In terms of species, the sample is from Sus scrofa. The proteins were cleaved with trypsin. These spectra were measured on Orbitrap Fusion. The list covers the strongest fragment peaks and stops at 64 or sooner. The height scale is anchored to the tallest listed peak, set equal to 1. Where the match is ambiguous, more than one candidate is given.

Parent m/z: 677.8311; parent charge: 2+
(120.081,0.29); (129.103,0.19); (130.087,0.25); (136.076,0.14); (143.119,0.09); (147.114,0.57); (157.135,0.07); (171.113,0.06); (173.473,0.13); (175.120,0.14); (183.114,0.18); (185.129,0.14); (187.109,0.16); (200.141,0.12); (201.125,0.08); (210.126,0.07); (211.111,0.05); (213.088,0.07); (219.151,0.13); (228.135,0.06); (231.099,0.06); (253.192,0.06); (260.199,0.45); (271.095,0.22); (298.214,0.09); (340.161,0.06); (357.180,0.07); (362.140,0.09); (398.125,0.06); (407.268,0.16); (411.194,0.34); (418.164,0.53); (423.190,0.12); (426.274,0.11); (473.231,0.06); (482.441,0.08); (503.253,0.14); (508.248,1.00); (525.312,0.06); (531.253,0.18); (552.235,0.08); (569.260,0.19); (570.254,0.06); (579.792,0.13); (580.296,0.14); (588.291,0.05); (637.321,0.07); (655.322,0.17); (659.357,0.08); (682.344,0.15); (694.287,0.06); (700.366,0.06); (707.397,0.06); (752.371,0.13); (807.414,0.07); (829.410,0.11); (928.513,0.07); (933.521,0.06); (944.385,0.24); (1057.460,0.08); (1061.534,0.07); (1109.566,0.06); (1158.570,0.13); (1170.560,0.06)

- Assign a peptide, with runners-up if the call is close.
  QVETELFPC(triox)LK (90%)

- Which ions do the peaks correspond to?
  y1 147.114
y2 260.199
y3 411.194
y4 508.248
y5 655.322
b2 228.135
b3 357.180
y1-H2O 129.103
y1-NH3 130.087
b2-H2O 210.126
b2-NH3 211.111
b5-H2O 569.260
b6-H2O 682.344
b7-H2O 829.410
a2 200.141
internal ET-H2O 213.088
internal ET 231.099
internal PC(triox)L 362.140
internal ETEL 473.231
immonium F 120.081

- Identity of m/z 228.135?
  mz=228.135; ion=b2; description=the first 2 residues (QV), charge 1+